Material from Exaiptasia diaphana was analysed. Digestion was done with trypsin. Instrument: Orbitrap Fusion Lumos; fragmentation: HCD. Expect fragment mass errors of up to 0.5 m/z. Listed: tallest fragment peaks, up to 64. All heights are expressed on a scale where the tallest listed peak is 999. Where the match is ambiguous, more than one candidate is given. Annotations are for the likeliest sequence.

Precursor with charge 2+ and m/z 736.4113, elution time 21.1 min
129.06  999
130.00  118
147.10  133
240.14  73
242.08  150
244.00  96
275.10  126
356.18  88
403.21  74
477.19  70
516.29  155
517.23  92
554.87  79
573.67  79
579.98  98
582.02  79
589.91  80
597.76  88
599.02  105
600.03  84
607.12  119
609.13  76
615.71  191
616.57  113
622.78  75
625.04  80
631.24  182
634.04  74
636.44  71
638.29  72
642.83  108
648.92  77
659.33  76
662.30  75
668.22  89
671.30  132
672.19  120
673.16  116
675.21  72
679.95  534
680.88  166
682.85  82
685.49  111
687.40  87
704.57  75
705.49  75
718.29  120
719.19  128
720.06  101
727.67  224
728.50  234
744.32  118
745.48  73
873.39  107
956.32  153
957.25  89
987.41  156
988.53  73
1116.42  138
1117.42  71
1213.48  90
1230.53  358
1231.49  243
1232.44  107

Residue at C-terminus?
Lysine, K.

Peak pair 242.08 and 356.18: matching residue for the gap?
Gap: 114.10 | Match: asparagine (N) | Residue mass: 114.04

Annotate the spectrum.
m/z 129.06: y1-H2O
m/z 147.10: y1
m/z 242.08: b2
m/z 275.10: y2
m/z 356.18: b3
m/z 403.21: y3
m/z 516.29: y4
m/z 615.71: y10++
m/z 631.24: y5
m/z 679.95: y11++
m/z 744.32: y6
m/z 745.48: y6 isotope
m/z 873.39: y7
m/z 956.32: b8
m/z 957.25: b8 isotope
m/z 987.41: y8
m/z 988.53: y8 isotope
m/z 1116.42: y9
m/z 1117.42: y9 isotope
m/z 1213.48: y10-NH3
m/z 1230.53: y10
m/z 1231.49: y10 isotope

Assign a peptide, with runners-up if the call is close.
IKNENELDLQKK (99%)

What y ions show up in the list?
y1, y2, y3, y4, y5, y6, y7, y8, y9, y10 and y11.

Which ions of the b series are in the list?
b2, b3 and b8.

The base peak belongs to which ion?
m/z 129.06: y1-H2O, the last residue (K), charge 1+ after loss of water.

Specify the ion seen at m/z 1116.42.
The ion at m/z 1116.42 is y9, corresponding to the last 9 residues (ENELDLQKK), charge 1+.